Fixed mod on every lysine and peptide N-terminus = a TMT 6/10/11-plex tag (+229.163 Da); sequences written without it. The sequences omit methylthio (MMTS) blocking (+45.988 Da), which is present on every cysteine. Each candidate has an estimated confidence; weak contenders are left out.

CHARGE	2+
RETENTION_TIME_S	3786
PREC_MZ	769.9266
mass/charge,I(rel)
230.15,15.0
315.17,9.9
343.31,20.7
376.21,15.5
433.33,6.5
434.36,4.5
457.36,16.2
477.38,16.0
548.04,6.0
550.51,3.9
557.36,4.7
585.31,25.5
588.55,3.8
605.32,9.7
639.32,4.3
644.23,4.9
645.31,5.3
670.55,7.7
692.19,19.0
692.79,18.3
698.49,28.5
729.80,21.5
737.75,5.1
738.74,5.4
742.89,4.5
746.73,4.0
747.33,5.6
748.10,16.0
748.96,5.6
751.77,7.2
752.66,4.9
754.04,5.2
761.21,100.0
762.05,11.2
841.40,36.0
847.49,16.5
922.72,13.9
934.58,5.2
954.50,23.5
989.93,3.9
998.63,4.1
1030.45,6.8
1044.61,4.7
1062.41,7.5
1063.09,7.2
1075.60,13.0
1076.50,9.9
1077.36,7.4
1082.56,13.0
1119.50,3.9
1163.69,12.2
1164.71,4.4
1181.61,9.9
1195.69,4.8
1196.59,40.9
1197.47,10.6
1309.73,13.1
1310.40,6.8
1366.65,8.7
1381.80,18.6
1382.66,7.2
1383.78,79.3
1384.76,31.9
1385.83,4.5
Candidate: INQLCSQTK 99%
Modifications: only the fixed ones
Formula: C59[13C]8H117N15[15N]2O19S2
Error: +1.6 ppm
Cleavages seen: 8 of 8
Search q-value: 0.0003
Source protein: Gamma-interferon-inducible protein 16 (IFI16, Q16666)
Location: 675-683
Protein's organism: Homo sapiens
Observed mass: 1537.839 Da
Assigned peaks: 376.21 [y1+], 477.38 [y2+], 605.32 [y3+], 841.40 [y5+], 954.50 [y6+], 1082.56 [y7+], 1196.59 [y8+], 343.31 [b1+], 457.36 [b2+], 585.31 [b3+], 698.49 [b4+], 847.49 [b5+], 934.58 [b6+], 1062.41 [b7+], 1163.69 [b8+], 1044.61 [b7-H2O+], 315.17 [a1+], 557.36 [a3+], 670.55 [a4+], 761.21 [parent-H2O++], 1164.71 [b8+ isotope], 1197.47 [y8+ isotope]

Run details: Derived from Homo sapiens. Experimental condition: material: decellularised tumour scaffold; clinical group: myxoid liposarcoma. Peptides were produced with trypsin as the protease. The instrument was Orbitrap Fusion, and the fragmentation method was CID. Fragment masses are of low resolution, good to about 0.5 m/z.